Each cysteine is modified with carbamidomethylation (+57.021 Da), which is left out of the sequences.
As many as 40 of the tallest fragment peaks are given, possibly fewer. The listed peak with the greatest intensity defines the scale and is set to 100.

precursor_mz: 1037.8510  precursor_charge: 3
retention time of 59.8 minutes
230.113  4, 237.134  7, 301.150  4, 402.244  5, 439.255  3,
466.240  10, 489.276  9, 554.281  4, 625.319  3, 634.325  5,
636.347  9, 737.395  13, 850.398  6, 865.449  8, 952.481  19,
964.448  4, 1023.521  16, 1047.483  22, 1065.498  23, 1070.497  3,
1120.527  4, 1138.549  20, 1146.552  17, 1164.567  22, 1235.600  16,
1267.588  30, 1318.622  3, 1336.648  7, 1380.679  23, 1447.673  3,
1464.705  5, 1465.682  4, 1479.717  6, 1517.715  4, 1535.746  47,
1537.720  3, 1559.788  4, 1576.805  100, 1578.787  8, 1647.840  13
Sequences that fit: {"HVTQPASENTVATQAPVIEDASQTFSGGIR": "firm"}
PTMs: none
Elemental formula: C132H211N39O48
Calculated monoisotopic mass: 3110.5269 Da
Precursor error: +1.4 ppm
Backbone bonds with an ion: 21 of 29
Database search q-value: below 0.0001
From protein: Succinate dehydrogenase assembly factor 4, mitochondrial (SMACR_08127, A0A8S8ZGN6)
Organism: Sordaria macrospora
Residues whose order the peaks leave open: H1-V2, T3-Q4, P5-A6, S7-E8, P16-V17, G27-R30
Matched peaks:
int TQ: 230.113
b2: 237.134
int ATQ: 301.150
y4: 402.244
int PVIE: 439.255
b4: 466.240
y5: 489.276
int PVIED: 554.281
int PVIEDA: 625.319
b6: 634.325
y6: 636.347
y7: 737.395
b8: 850.398
y8: 865.449
y9: 952.481
b9: 964.448
y10: 1023.521
b10-H2O: 1047.483
b10: 1065.498
y11-H2O: 1120.527
y11: 1138.549
b11-H2O: 1146.552
b11: 1164.567
b12: 1235.600
y12: 1267.588
b13-H2O: 1318.622
b13: 1336.648
y13: 1380.679
b14-NH3: 1447.673
b14: 1464.705
b15-H2O: 1517.715
b15: 1535.746
y15-NH3: 1559.788
y15: 1576.805
y16: 1647.840

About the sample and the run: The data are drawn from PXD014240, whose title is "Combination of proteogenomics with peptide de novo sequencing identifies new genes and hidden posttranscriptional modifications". Taxon: Sordaria macrospora. The sample: strain: R19027 (wild type); genotype: wild type; genome: PRJNA391581; material: mycelium; time: 7 days; medium: BMM liquid medium; method: trypsin digestion, pH 8. Digestion protease: trypsin.